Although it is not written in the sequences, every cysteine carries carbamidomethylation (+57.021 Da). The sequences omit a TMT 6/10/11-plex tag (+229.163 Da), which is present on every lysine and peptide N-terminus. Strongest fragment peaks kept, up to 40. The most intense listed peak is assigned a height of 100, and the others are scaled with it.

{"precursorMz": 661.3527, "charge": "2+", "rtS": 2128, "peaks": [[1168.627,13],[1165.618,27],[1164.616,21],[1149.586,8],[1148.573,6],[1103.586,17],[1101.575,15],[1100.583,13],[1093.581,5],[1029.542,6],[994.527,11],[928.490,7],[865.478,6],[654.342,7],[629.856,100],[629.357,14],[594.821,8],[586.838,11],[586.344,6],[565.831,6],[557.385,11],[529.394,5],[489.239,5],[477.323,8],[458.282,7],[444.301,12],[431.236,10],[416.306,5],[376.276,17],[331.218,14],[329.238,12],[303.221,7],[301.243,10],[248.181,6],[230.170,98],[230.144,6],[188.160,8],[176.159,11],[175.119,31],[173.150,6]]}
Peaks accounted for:
* 175.119 = y1+
* 230.170 = cleaved tag
* 303.221 = a1+
* 331.218 = b1+
* 416.306 = a2+
* 444.301 = b2+
* 489.239 = y4+
* 529.394 = a3+
* 557.385 = b3+
* 629.357 = precursor-CH4SO++
Sequence: TLLM(+15.99)ENAER (0.99)
Mods: oxidation on M4
Formula: C52[13C]4H97N14[15N]O19S
Share of listed intensity explained: 34%
Backbone bonds with an ion: 5 of 8
Precursor neutral mass: 1320.691 Da
Residues whose order the peaks leave open: M4-E5, N6-E8

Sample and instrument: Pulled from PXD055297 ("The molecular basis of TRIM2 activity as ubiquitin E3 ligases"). The study covers Homo sapiens and Mus musculus. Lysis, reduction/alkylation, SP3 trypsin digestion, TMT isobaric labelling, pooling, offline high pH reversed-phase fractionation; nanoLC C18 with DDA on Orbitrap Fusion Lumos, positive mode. Recorded for this sample: method: TMT isobaric labelling, high pH reversed-phase fractionation, nanoLC-MS/MS DDA; fraction: fraction 11. Protease used: trypsin. Fragmentation method: HCD.